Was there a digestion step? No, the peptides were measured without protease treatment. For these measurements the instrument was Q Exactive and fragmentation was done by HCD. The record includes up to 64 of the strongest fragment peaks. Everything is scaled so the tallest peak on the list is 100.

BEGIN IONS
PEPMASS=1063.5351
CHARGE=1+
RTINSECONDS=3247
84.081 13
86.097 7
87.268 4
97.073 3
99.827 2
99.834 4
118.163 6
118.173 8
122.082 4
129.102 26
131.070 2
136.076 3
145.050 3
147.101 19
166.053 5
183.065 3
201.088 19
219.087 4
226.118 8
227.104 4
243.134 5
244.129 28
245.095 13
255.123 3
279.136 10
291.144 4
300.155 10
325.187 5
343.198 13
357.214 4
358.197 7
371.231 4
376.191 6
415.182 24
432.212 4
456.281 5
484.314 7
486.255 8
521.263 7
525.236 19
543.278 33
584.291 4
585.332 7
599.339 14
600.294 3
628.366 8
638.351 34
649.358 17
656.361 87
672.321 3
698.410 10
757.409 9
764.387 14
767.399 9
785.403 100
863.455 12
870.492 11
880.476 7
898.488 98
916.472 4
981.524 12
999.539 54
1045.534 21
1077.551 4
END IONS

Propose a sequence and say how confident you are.
AEVDKLELM[Oxidation]
Est. probability: 0.99

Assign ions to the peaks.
{"84.081": "K-NH3 immonium", "86.097": "L/I immonium", "166.053": "y1", "201.088": "b2", "243.134": "internal LE", "244.129": "internal DK", "279.136": "y2", "300.155": "b3", "343.198": "internal VDK", "357.214": "internal DKL", "371.231": "internal KLE", "415.182": "b4", "456.281": "internal VDKL", "484.314": "internal KLEL", "486.255": "internal DKLE", "521.263": "y4", "543.278": "b5", "628.366": "a6", "638.351": "b6-H2O", "649.358": "y5", "656.361": "b6", "757.409": "a7", "764.387": "y6", "767.399": "b7-H2O", "785.403": "b7", "863.455": "y7", "870.492": "a8", "880.476": "b8-H2O", "898.488": "b8", "999.539": "precursor-CH4SO"}

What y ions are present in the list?
y1, y2, y4, y5, y6 and y7.

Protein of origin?
Spindle and kinetochore-associated protein 2 (SKA2, Q8WVK7), residues 3 to 11.

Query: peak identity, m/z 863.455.
The m/z 863.455 peak is y7, meaning the last 7 residues (VDKLELM), charge 1+.